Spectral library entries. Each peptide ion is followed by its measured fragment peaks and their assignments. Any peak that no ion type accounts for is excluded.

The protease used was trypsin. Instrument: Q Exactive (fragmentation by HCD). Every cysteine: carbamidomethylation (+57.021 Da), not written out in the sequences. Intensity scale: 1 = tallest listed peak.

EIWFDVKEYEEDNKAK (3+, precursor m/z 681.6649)
147.113 ... 0.09 <y1>
159.092 ... 1.00 <W immonium>
200.139 ... 0.15 <y2-H2O>
201.124 ... 0.08 <y2-NH3>
215.139 ... 0.95 <a2>
218.150 ... 0.12 <y2>
225.124 ... 0.08 <b2-H2O>
228.171 ... 0.05 <internal VK>
243.134 ... 0.13 <b2>
243.146 ... 0.04 <internal NK>
263.103 ... 0.09 <internal FD>
306.160 ... 0.12 <internal WF-CO>
334.155 ... 0.06 <internal WF>
346.246 ... 0.05 <y3>
411.203 ... 0.17 <b3-H2O>
449.183 ... 0.18 <internal WFD>
460.288 ... 0.15 <y4>
575.317 ... 0.09 <y5>
618.795 ... 0.04 <y10-NH3++>
627.304 ... 0.09 <y10++>
676.838 ... 0.11 <y11++>
704.357 ... 0.11 <y6>
734.353 ... 0.18 <y12++>
799.380 ... 0.04 <y13-NH3++>
807.886 ... 0.25 <y13++>
808.388 ... 0.32 <y13++ 13C>
833.399 ... 0.14 <y7>
892.415 ... 0.04 <y14-NH3++>
900.927 ... 0.26 <y14++>
996.464 ... 0.15 <y8>
1029.501 ... 0.04 <b8-H2O>
1107.498 ... 0.05 <y9-H2O>
1125.507 ... 0.20 <y9>
1253.605 ... 0.12 <y10>
1467.703 ... 0.04 <y12>
1468.694 ... 0.04 <y12 13C>
Posterior probability: 99%

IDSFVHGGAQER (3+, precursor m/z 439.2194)
110.072 ... 0.87 <H immonium>
112.087 ... 0.03 <R-NH3 immonium>
120.081 ... 0.77 <F immonium>
158.093 ... 0.04 <y1-NH3>
175.119 ... 0.27 <y1>
195.088 ... 0.06 <internal HG>
201.123 ... 0.22 <a2>
203.066 ... 0.07 <internal DS>
207.113 ... 0.18 <internal SF-CO>
209.140 ... 0.05 <internal VH-CO>
229.118 ... 0.16 <b2>
235.108 ... 0.19 <internal SF>
237.134 ... 0.09 <internal VH>
287.135 ... 0.03 <y2-NH3>
332.124 ... 0.35 <internal DSF-H2O>
350.135 ... 0.18 <internal DSF>
377.683 ... 1.00 <y7++>
427.218 ... 0.16 <y8++>
432.219 ... 0.03 <y3>
449.203 ... 0.03 <internal DSFV>
500.752 ... 0.05 <y9++>
503.257 ... 0.03 <y4>
544.268 ... 0.21 <y10++>
560.279 ... 0.14 <y5>
592.775 ... 0.09 <y11-H2O++>
600.274 ... 0.03 <y6-NH3>
601.781 ... 0.25 <y11++>
617.300 ... 0.98 <y6>
737.334 ... 0.03 <y7-NH3>
754.359 ... 0.76 <y7>
853.428 ... 0.14 <y8>
Posterior probability: 99%

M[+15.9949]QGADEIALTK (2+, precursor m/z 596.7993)
84.045 ... 0.44 <E-H2O immonium>
84.081 ... 0.51 <K-NH3 immonium>
86.097 ... 0.99 <L/I immonium>
101.071 ... 0.61 <Q immonium>
102.055 ... 0.15 <E immonium>
129.102 ... 0.78 <y1-H2O>
130.086 ... 0.35 <y1-NH3>
147.113 ... 0.77 <y1>
212.103 ... 0.33 <b2-CH4SO>
230.150 ... 0.21 <y2-H2O>
248.160 ... 0.90 <y2>
259.075 ... 0.30 <b2-NH3>
269.124 ... 0.10 <b3-CH4SO>
276.101 ... 0.61 <b2>
333.122 ... 0.25 <b3>
361.244 ... 0.43 <y3>
429.198 ... 0.13 <internal ADEI>
432.282 ... 0.44 <y4>
545.366 ... 0.23 <y5>
588.285 ... 0.14 <precursor-NH3++>
674.408 ... 0.23 <y6>
789.435 ... 0.30 <y7>
860.472 ... 0.26 <y8>
917.494 ... 1.00 <y9>
1028.527 ... 0.18 <y10-NH3>
Posterior probability: 99%